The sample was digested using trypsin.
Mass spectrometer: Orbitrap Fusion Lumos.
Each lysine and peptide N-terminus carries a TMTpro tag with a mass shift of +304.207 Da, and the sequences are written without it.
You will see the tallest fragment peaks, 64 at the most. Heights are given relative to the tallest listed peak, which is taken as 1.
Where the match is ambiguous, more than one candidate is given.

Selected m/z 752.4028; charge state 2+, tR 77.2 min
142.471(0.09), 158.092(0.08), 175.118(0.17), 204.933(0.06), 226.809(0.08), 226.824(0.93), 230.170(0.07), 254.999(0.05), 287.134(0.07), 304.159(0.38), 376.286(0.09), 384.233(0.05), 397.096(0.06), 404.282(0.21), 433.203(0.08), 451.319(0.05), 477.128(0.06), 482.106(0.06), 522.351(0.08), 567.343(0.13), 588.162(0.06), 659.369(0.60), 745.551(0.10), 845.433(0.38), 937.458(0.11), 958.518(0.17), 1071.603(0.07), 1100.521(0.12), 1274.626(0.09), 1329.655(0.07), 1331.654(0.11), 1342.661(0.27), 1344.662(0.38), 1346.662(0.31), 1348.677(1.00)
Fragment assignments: 175.118: y1 +R | 304.159: y2 +Q[Deamidated] | 433.203: y3 +E | 659.369: y5 +LL | 937.458: y7 +YD | 1100.521: y8 +Y | 404.282: b1 +V | 567.343: b2 +Y | 845.433: b4 +YD | 958.518: b5 +L | 1071.603: b6 +L | 158.092: y1-NH3 | 287.134: y2-NH3 | 376.286: a1
Peptide: VYYDLLEQ[Deamidated]R (high, 99%)
Modifications: deamidation on Q8
Formula: C63[13C]7H107N13[15N]2O21
Calculated mass: 1502.7942 Da
Precursor mass error: -2.1 ppm
Backbone bonds with an ion: 7 of 8
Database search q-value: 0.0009
Measured neutral mass: 1502.791 Da
Stretches of unproven order: Y3-D4